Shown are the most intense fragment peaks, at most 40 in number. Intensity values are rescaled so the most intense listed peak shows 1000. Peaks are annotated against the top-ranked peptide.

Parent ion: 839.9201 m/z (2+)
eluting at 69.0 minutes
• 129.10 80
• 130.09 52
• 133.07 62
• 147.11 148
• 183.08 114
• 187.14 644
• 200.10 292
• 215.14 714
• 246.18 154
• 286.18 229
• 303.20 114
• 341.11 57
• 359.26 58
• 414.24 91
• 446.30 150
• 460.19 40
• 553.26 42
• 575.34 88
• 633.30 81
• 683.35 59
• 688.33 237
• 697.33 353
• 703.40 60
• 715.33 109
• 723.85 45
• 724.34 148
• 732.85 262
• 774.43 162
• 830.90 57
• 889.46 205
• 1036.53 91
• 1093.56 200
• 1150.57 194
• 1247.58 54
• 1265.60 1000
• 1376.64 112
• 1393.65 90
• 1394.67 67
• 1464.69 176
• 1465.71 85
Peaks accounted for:
y1: 147.11
y2: 246.18
y3: 359.26
y4: 446.30
y5: 575.34
y6: 703.40
y7: 774.43
y8: 889.46
y9: 1036.53
y10: 1093.56
y11: 1150.57
y12: 1265.60
y12^2: 633.30
y13: 1393.65
y13^2: 697.33
y14: 1464.69
y14^2: 732.85
b2: 215.14
b3: 286.18
b4: 414.24
y1-H2O: 129.10
y1-NH3: 130.09
y12-H2O: 1247.58
y13-NH3: 1376.64
y13-H2O^2: 688.33
y14-H2O^2: 723.85
y14-NH3^2: 724.34
a2: 187.14
precursor-H2O^2: 830.90
internal AQ: 200.10
Best hit: TLAQN(deam)GGFDAQESIVK, almost certain
Formula: C72H115N19O27 | Intensity explained: 89% | Bond coverage: 14 of 15 | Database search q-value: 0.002 | Observed mass: 1677.826 Da | Residues the ladder does not order: T1-L2

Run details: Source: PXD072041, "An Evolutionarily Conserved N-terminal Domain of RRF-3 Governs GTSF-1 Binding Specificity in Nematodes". The study's record names Caenorhabditis briggsae and Pristionchus pacificus. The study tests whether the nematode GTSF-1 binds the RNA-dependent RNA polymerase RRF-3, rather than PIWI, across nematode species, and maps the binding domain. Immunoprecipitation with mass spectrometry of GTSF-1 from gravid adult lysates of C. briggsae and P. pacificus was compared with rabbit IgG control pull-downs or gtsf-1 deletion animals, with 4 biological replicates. Recorded for this sample: material: whole animals (gravid adults); genotype: wild type; treatment: IgG control (rabbit IgG); time: adult; extract: immunoprecipitation. Peptides were produced with trypsin as the protease. Mass spectrometer: Q Exactive Plus. Fragmentation method: HCD.